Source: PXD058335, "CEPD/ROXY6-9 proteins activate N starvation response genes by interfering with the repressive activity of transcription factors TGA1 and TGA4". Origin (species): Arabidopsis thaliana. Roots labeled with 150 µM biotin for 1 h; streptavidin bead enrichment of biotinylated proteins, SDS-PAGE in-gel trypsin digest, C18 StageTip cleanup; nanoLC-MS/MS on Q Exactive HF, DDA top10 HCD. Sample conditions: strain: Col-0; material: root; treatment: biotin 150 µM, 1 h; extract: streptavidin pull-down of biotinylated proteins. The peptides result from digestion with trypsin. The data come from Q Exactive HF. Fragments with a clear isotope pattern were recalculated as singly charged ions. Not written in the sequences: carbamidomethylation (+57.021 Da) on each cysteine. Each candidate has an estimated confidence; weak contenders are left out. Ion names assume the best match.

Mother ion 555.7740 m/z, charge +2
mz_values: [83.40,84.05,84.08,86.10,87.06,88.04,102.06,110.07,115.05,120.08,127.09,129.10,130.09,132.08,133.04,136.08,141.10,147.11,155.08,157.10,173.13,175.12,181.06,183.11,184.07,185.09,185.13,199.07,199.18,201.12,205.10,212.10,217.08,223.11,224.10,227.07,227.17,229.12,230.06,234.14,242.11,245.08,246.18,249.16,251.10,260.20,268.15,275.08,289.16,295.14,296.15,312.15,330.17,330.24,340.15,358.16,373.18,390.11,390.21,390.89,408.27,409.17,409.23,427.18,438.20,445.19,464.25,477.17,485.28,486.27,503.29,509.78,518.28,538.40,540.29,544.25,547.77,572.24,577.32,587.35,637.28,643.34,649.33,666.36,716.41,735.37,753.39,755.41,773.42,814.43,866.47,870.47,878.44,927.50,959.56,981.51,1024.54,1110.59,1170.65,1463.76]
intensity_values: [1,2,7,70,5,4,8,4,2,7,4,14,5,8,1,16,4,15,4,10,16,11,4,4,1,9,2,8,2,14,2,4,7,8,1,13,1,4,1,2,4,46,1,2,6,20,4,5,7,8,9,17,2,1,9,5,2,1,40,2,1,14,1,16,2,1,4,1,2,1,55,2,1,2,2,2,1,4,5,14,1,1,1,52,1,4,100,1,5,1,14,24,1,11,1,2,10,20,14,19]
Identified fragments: 84.05 Imm-E-H2O, 86.10 Imm-L/I, 87.06 Imm-N, 88.04 Imm-D, 102.06 a1, 136.08 Imm-Y, 173.13 IS-CO internal, 175.12 y1, 183.11 IS-H2O internal, 201.12 IS internal, 217.08 a2, 223.11 SY-CO internal, 227.07 b2-H2O, 229.12 DI internal, 245.08 b2, 251.10 SY internal, 289.16 y2, 330.17 a3, 340.15 b3-H2O, 358.16 b3, 373.18 y3-NH3, 390.21 y3, 427.18 b4-H2O, 445.19 b4, 485.28 y4-H2O, 486.27 y4-NH3, 503.29 y4, 649.33 y5-NH3, 666.36 y5, 735.37 y6-H2O, 753.39 y6, 866.47 y7, 981.51 y8
First choice: EDISYLTNR - 0.50 or EDISYITNR - 0.50
I/L variants: identical fragment masses.
Precursor neutral mass: 1109.533 Da